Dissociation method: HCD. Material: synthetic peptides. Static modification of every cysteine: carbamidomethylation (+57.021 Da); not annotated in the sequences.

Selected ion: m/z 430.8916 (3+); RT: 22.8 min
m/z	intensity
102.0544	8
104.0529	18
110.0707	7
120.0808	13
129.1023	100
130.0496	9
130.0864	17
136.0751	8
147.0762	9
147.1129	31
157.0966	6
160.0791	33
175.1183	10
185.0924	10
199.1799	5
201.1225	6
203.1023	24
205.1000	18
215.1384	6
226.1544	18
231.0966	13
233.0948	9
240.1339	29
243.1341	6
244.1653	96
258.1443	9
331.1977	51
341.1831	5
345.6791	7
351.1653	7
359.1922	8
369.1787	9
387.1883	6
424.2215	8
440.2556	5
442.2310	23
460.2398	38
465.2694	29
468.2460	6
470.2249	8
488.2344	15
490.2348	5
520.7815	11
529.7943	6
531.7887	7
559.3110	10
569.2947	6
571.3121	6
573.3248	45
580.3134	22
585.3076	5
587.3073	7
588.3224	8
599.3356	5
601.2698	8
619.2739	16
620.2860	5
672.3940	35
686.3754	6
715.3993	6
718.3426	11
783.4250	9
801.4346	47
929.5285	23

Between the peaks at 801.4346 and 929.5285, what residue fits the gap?
The gap amounts to 128.0939; the matching residue is lysine (K) at residue mass 128.0950.

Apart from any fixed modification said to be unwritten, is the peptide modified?
None to report.

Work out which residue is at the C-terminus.
K = lysine.

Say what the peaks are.
147.1129 = y1; 244.1653 = y2; 331.1977 = y3; 460.2398 = y4; 573.3248 = y5; 672.3940 = y6; 801.4346 = y7; 929.5285 = y8; 465.2694 = y8(2+); 529.7943 = y9(2+); 580.3134 = y10(2+); 233.0948 = b2; 490.2348 = b4; 619.2739 = b5; 718.3426 = b6; 129.1023 = y1-H2O; 130.0864 = y1-NH3; 226.1544 = y2-H2O; 157.0966 = y3-H2O(2+); 442.2310 = y4-H2O; 783.4250 = y7-H2O; 520.7815 = y9-H2O(2+); 571.3121 = y10-H2O(2+); 601.2698 = b5-H2O; 351.1653 = b6-NH3(2+); 205.1000 = a2; 185.0924 = internal SP; 203.1023 = internal TE-CO; 215.1384 = internal LE-CO; 231.0966 = internal TE; 240.1339 = internal EK-H2O; 243.1341 = internal LE; 258.1443 = internal EK; 341.1831 = internal TEK-H2O; 359.1922 = internal TEK; 369.1787 = internal EKE-H2O; 387.1883 = internal EKE; 488.2344 = internal TEKE; 102.0544 = Imm-E; 104.0529 = Imm-M

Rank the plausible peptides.
1. MTEKEVLESPK, 0.99

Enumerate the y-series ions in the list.
y1, y2, y3, y4, y5, y6, y7, y8, y9 and y10.

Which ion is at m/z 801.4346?
m/z 801.4346 is y7: the last 7 residues (EVLESPK), charge 1+.

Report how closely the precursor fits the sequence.
The calculated value is m/z 430.8918, and the resulting error is -0.6 ppm.

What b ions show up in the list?
b2, b4, b5 and b6.